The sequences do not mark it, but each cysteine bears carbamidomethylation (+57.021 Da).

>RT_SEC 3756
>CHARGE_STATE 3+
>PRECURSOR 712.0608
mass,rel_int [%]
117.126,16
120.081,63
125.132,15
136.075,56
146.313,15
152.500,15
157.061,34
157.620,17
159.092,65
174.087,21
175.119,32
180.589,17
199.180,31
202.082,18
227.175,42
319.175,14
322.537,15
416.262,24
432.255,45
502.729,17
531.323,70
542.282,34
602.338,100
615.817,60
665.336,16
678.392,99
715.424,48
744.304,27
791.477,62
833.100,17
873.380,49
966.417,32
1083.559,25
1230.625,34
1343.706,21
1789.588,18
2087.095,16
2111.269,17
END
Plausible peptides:
#1 ILLPHHADADFLLFVLSGR, secure, 99%
Molecular formula: C101H156N26O25
Calculated mass: 2133.1735 Da
Matched intensity: 48%
Bond coverage: 9 of 18
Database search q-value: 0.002
Labelled peaks:
- y1, 175.12
- y3, 319.18
- y4, 432.26
- y5, 531.32
- y6, 678.39
- y7, 791.48
- b2, 227.18
- b10, 1083.56
- b10++, 542.28
- b11, 1230.63
- b11++, 615.82
- b12, 1343.71
- a2, 199.18
- Imm-F, 120.08

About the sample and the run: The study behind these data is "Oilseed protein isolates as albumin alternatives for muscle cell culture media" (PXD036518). Recorded for this sample: organism: Glycine max; material: soybean protein isolate; extract: alkaline extraction, acid precipitation, soluble at pH 7.2, ultrafiltration 3 kDa. Proteolytic enzyme: trypsin. Precursors were fragmented using HCD; instrument: Orbitrap Exploris 480.